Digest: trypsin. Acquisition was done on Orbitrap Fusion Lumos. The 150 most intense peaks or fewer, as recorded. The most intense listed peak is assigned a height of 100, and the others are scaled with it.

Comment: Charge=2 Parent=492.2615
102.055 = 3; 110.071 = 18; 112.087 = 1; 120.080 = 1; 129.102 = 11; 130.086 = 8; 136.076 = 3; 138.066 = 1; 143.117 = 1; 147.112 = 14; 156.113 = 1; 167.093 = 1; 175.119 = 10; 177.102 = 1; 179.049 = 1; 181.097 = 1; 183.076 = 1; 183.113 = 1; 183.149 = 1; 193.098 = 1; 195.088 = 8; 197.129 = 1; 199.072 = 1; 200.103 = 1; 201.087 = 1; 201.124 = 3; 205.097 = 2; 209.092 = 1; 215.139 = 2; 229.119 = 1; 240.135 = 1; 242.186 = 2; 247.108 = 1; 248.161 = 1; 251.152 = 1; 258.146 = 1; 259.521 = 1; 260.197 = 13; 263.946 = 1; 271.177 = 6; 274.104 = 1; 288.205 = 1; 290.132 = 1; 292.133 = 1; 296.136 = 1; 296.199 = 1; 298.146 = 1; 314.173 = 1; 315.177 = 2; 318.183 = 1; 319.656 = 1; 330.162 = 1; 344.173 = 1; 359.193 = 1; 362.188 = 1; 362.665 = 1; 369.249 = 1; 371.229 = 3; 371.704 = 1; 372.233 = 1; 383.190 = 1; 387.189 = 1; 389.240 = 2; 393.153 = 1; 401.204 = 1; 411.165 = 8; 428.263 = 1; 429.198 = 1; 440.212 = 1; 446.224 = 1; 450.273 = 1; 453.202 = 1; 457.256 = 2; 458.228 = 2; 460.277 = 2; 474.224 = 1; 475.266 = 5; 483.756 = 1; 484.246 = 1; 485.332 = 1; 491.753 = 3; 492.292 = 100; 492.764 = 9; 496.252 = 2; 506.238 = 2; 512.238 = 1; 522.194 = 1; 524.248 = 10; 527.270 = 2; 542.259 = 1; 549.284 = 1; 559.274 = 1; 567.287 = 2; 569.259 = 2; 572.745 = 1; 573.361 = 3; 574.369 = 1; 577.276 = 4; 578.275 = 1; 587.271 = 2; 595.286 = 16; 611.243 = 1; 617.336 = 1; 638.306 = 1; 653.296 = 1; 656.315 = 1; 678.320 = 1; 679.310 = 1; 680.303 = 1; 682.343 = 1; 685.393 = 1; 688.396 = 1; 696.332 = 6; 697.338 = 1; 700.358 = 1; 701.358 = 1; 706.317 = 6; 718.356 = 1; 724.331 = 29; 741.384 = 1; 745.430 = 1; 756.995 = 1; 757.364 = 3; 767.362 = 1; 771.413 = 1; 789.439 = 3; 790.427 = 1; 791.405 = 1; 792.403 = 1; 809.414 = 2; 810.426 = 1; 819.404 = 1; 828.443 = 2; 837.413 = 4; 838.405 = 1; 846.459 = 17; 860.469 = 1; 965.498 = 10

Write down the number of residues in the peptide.
9 amino acid residues.

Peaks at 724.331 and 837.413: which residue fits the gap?
The match is leucine or isoleucine (L/I): gap 113.082, residue mass 113.084.

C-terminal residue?
Lysine, i.e. K.

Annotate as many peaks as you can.
147.11 -> y1 | 260.20 -> y2 | 389.24 -> y3 | 460.28 -> y4 | 573.36 -> y5 | 688.40 -> y6 | 789.44 -> y7 | 846.46 -> y8 | 195.09 -> b2 | 296.14 -> b3 | 411.17 -> b4 | 524.25 -> b5 | 595.29 -> b6 | 298.15 -> b6^2 | 724.33 -> b7 | 362.67 -> b7^2 | 837.41 -> b8 | 129.10 -> y1-H2O | 130.09 -> y1-NH3 | 242.19 -> y2-H2O | 371.23 -> y3-H2O | 828.44 -> y8-H2O | 393.15 -> b4-H2O | 506.24 -> b5-H2O | 577.28 -> b6-H2O | 706.32 -> b7-H2O | 819.40 -> b8-H2O | 167.09 -> a2 | 496.25 -> a5 | 567.29 -> a6 | 696.33 -> a7 | 809.41 -> a8 | 483.76 -> parent-NH3^2 | 183.08 -> int. AE-H2O | 201.09 -> int. AE | 201.12 -> int. DL-CO | 229.12 -> int. DL | 274.10 -> int. GTD | 314.17 -> int. LAE | 387.19 -> int. GTDL | 401.20 -> int. TDLA | 429.20 -> int. DLAE | 102.06 -> E immonium | 110.07 -> H immonium | 372.23 -> y3-H2O iso1 | 574.37 -> y5 iso1 | 578.28 -> b6-H2O iso1 | 697.34 -> a7 iso1

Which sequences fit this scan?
{"HGTDLAELK": "near certain"}